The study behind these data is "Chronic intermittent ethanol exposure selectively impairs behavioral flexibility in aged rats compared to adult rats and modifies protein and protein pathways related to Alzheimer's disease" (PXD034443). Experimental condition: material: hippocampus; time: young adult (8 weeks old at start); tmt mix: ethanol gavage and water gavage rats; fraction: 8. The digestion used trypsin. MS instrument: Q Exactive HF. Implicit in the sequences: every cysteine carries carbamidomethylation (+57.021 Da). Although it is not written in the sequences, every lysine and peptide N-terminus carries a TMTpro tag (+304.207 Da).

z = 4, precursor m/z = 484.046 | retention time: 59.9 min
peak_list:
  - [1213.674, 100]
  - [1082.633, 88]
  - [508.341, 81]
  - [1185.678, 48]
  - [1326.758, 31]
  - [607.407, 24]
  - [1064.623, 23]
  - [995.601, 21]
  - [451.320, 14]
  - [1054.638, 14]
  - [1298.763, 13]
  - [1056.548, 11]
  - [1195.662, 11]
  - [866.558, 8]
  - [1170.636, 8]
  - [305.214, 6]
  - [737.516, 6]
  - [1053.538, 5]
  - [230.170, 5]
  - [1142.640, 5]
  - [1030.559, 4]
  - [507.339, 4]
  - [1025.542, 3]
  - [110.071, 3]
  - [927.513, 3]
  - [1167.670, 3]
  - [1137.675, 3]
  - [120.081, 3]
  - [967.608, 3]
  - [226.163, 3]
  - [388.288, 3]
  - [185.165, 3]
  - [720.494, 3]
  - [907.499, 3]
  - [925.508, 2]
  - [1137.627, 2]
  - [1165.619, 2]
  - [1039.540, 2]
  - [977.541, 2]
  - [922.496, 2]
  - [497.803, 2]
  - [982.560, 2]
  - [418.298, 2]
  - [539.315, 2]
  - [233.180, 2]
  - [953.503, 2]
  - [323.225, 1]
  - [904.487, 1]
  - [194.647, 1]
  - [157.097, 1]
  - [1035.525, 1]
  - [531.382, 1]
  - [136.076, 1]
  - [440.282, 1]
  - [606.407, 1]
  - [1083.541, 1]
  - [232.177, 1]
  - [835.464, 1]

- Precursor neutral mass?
  M = (m/z − 1.00728) × 4 = 1932.155 Da.

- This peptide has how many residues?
  9 residues long.

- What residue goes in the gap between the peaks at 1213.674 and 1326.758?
  Gap 113.084: leucine or isoleucine (L/I), residue mass 113.084.

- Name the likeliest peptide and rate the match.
  KEESMLVGK - near certain, 99%

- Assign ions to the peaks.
  internal VG (157.097); y1++ (226.163); tag ion (305.214); y1+ (451.320); y2+ (508.341); y3+ (607.407); y4+ (720.494); b1+ (737.516); b2+ (866.558); a3+ (967.608); b3+ (995.601); a4+ (1054.638); b4-H2O+ (1064.623); b4+ (1082.633); a5+ (1185.678); b5-H2O+ (1195.662); b5+ (1213.674); a6+ (1298.763); b6+ (1326.758)

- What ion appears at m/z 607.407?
  That's y3+ at m/z 607.407, in other words the last 3 residues (VGK), charge 1+.

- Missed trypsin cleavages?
  1 (after K1).